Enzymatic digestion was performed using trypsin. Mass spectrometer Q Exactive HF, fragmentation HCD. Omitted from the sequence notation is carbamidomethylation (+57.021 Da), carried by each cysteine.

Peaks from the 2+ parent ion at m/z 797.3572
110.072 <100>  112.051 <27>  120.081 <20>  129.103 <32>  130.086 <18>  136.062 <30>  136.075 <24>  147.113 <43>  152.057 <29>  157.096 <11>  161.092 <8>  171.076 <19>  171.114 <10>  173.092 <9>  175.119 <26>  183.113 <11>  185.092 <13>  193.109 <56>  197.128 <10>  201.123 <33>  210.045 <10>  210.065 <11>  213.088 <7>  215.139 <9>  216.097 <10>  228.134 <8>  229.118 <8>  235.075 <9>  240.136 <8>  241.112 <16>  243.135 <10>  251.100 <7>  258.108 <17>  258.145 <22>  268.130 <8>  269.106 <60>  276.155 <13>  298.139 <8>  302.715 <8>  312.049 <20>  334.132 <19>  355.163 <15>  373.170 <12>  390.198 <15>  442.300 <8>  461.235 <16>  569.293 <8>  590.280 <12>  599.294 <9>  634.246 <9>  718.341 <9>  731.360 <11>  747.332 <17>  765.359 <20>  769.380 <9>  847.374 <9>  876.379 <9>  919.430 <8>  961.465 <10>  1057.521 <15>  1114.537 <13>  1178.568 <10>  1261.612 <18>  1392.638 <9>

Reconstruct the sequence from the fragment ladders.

Precursor neutral mass is 1592.700 Da (m/z 797.3572, charge state 2+).

y series from the C-terminal end, starting value H2O + H+ (19.018):
y1 147.113: +128.095 = K
y2 276.155: +129.042 = E
y3 390.198: +114.043 = N
y4 461.235: +71.037 = A
y5 590.280: +129.045 = E
y6 718.341: +128.061 = Q
y7 847.374: +129.033 = E
y ion 1178.568: +331.194 = an open gap
Spacing between the final y ion and MH+: 415.14 = an open gap

b ladder, read from the N-terminal end, beginning with a proton (1.007):
b2 269.106: +268.099 = tentatively H + M, order unknown
b ion 634.246: +365.140 = an open gap
b ion 747.332: +113.086 = L/I
b ion 876.379: +129.047 = E

The complement of y 1178.568 lies 147.04 from b 269.106: M(+15.99)
The complement of y 1178.568 lies 218.10 from b 634.246: tentatively A + F, order unknown

Partial sequence: <268.099>M(ox)<218.10>LEQEANEK. Any L could be I.

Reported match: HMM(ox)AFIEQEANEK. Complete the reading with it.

HM weighs 268.099, for the gap of 268.099.
AF weighs 218.106, for the gap of 218.10.
Total: 1592.696 Da calculated, 1592.700 Da from the precursor.

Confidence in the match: secure
Interpreted peaks: H immonium at 110.07 | b_2 at 269.11 | y_1 at 147.11 | y_1-18 at 129.10 | y_2-18 at 258.15 | F immonium at 120.08 | p-64^2+ at 765.36 | y_1-17 at 130.09 | y_11-64 at 1261.61 | b_6 at 747.33 | y_4 at 461.24 | a_2 at 241.11 | y_3 at 390.20 | y_2 at 276.16 | y_5 at 590.28 | y_3-17 at 373.17 | y_10 at 1178.57 | y_12-64 at 1392.64 | b_7 at 876.38 | b_5 at 634.25 | y_7 at 847.37 | y_6 at 718.34 | b_2-18 at 251.10